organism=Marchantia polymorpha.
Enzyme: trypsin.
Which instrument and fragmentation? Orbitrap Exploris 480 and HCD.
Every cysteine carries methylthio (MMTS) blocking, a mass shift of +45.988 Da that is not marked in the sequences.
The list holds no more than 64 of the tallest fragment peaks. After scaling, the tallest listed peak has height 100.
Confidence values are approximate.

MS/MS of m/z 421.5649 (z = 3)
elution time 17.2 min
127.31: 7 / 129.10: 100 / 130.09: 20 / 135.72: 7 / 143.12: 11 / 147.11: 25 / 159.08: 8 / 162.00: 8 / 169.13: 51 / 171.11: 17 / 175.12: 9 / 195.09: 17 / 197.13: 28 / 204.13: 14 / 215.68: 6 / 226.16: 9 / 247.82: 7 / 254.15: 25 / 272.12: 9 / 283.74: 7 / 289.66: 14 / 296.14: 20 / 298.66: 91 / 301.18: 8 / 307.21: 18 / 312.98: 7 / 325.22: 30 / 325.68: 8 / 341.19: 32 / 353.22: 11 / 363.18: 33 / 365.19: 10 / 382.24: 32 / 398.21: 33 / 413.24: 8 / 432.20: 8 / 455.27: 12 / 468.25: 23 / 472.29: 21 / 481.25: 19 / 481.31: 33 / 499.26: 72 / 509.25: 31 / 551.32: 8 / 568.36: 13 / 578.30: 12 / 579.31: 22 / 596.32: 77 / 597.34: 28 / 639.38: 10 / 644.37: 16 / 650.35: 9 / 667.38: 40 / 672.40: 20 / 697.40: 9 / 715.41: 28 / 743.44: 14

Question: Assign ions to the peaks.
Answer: {"147.11": "y1+", "204.13": "y2+", "341.19": "y3+", "398.21": "y4+", "499.26": "y5+", "298.66": "y6++", "226.16": "b2+", "325.22": "b3+", "382.24": "b4+", "481.31": "b5+", "667.38": "b7+", "129.10": "y1-H2O+", "130.09": "y1-NH3+", "481.25": "y5-H2O+", "578.30": "y6-H2O+", "289.66": "y6-H2O++", "307.21": "b3-H2O+", "579.31": "b6-NH3+", "650.35": "b7-NH3+", "325.68": "b7-NH3++", "639.38": "a7+", "159.08": "internal-TG", "169.13": "internal-PV-CO", "195.09": "internal-GH", "197.13": "internal-PV", "254.15": "internal-PVG", "272.12": "internal-GVD", "296.14": "internal-TGH", "353.22": "internal-PVGV", "468.25": "internal-PVGVD"}

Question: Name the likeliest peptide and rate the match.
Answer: KPVGVDAPTGHGK, 0.99

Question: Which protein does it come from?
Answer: CASP-like protein (AXG93_3786s1070, A0A176VZH5), residues 207 to 219 (not unique: other genes encoding it, 1).